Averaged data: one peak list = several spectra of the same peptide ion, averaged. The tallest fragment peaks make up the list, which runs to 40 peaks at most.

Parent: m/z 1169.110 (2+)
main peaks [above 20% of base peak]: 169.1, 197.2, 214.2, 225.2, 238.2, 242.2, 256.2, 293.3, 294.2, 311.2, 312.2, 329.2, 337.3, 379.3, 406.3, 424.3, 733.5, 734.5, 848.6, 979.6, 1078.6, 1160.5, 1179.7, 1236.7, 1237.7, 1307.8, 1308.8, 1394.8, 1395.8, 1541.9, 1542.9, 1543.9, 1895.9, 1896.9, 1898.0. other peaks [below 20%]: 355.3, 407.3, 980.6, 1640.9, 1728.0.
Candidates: {"QLSIPASVFSAGTVMDSGTVITR": 0.99}
Molecular formula: C101H169N27O34S
Monoisotopic mass: 2336.2046 Da
Annotated peaks:
b3-H2O 311.2
y19+i 1896.9
y7 733.5
y19 1895.9
y15 1541.9
y12 1236.7
b2 242.2
y14 1394.8
y15+i 1542.9
b3 329.2
y14+i 1395.8
y12+i 1237.7
y9 979.6
y13 1307.8
b4-H2O 424.3
a2 214.2
y7+i 734.5
y8 848.6
precursor-H2O^2 1160.5
b2-NH3 225.2
y10 1078.6
y13+i 1308.8
y11 1179.7
y9+i 980.6
y17 1728.0
y16 1640.9

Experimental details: The sample was obtained from Zea mays. The data were collected using HCD fragmentation. Fragments were measured at unit resolution, so match them within 0.5 m/z.